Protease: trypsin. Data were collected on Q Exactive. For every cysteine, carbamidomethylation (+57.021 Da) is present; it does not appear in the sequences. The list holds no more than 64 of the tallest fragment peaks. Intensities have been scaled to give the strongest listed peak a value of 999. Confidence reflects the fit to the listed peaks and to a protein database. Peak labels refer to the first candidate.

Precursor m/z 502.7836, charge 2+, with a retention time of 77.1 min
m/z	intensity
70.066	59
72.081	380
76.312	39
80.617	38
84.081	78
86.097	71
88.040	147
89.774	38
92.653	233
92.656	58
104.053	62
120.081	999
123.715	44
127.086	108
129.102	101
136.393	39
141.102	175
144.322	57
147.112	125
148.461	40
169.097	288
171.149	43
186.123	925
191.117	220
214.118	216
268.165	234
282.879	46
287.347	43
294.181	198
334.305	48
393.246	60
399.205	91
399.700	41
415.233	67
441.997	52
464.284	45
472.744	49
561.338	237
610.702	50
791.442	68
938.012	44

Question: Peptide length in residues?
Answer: It contains 9 residues.

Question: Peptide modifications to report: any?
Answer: No.

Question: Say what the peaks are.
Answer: F immonium = 120.081 | a2 = 186.123 | V immonium = 72.081 | PA internal = 169.097 | y5 = 561.338 | PAV internal = 268.165 | b2 = 214.118 | y2 = 294.181 | PA-CO internal = 141.102 | y1 = 147.112 | y1-H2O = 129.102 | VMPA internal = 399.205 | K-NH3 immonium = 84.081 | y7 = 791.442 | PAVF internal = 415.233 | M immonium = 104.053 | y3 = 393.246 | P immonium = 70.066 | y4 = 464.284

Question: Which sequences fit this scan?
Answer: NVVMPAVFK (prob. 99%)

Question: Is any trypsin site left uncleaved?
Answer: There are none.

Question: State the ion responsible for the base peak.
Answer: Ion: F immonium. m/z: 120.081. Corresponds to the immonium ion of phenylalanine.